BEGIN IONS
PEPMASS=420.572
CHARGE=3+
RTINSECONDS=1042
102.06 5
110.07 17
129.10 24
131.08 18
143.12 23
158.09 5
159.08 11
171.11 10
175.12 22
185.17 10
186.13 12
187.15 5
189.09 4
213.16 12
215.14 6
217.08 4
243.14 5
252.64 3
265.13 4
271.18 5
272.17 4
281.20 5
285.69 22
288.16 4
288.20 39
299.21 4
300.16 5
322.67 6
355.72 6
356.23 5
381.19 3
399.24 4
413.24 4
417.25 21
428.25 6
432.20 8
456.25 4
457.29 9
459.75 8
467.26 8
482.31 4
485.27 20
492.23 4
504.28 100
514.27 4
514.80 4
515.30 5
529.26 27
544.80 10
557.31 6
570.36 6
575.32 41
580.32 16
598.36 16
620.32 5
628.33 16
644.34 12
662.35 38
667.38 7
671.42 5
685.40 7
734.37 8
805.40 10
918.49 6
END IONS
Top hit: GKIEGLSASEIR - almost certain, 99%
Monoisotopic mass: 1258.6881 Da | Explained intensity: 64% | Bond coverage: 10 of 11 | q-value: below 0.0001 | Protein match: A-type ATP synthase subunit C (atpC, Q6LYE9) | Location: 375-386 | Observed mass: 1258.694 Da | Residues whose order the peaks leave open: G1-K2
Peak assignments:
504.28  y4
575.32  y5
288.20  y2
662.35  y6
143.12  int(GL-CO)
175.12  y1
417.25  y3
485.27  b5
131.08  int(SA-CO)
598.36  b6
644.34  y6-H2O
186.13  b2
159.08  int(SA)
171.11  int(GL)
467.26  b5-H2O
685.40  b7
667.38  b7-H2O
322.67  y6-H2O++
428.25  b4
557.31  y5-H2O
570.36  a6
102.06  imm(E)
281.20  b3-H2O
243.14  b5++
300.16  int(IEG)
158.09  y1-NH3
271.18  y2-NH3
299.21  b3
413.24  int(IEGL)
189.09  int(SE-CO)
399.24  y3-H2O
217.08  int(SE)
288.16  y5++
252.64  y4++

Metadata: Species listed for the study: Nitratidesulfovibrio vulgaris str. Hildenborough and Methanococcus maripaludis S2. Sample details: material: whole cells; medium: CCMA medium, anaerobic, 37 °C; time: stationary phase. Protein cleavage by trypsin. Spectra from Orbitrap Exploris 480, fragmentation method HCD.